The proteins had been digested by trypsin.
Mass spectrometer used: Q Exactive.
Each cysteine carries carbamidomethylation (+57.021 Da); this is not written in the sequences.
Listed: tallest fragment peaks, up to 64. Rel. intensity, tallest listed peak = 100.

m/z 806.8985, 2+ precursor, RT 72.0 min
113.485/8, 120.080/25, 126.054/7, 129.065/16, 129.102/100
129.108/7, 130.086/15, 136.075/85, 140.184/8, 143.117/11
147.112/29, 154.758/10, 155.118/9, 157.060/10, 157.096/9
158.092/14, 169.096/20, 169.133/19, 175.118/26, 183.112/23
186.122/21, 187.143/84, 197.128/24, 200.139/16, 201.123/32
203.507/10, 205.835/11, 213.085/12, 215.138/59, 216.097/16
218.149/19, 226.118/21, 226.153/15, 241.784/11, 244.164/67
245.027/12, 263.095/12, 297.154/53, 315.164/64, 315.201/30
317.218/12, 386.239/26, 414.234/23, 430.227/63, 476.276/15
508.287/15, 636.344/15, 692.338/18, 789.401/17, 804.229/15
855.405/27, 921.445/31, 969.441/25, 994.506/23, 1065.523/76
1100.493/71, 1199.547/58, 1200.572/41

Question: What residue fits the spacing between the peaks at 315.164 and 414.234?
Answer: The distance between the peaks is 99.070, which fits the residue mass of valine (V), 99.068.

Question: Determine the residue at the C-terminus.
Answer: Lysine, K.

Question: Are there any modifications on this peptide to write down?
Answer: None to report.

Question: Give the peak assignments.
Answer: 129.102 is y1-H2O+, 130.086 is y1-NH3+, 136.075 is Imm-Y, 147.112 is y1+, 183.112 is b2-H2O+, 201.123 is b2+, 297.154 is b3-H2O+, 315.164 is b3+, 386.239 is a4+, 414.234 is b4+, 476.276 is y4+, 692.338 is y6+, 855.405 is y7+, 921.445 is b8+, 969.441 is y8+, 1100.493 is y9+, 1199.547 is y10+

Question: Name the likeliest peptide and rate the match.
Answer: VTNVVMNYSEVETK, very strong, 99%

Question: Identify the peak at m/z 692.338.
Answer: The m/z 692.338 peak is y6+, meaning the last 6 residues (SEVETK), charge 1+.

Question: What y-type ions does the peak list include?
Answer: y1, y4, y6, y7, y8, y9 and y10.

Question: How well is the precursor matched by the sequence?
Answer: Calc. m/z 806.8980, error +0.6 ppm.

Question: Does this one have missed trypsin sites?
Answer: No missed sites.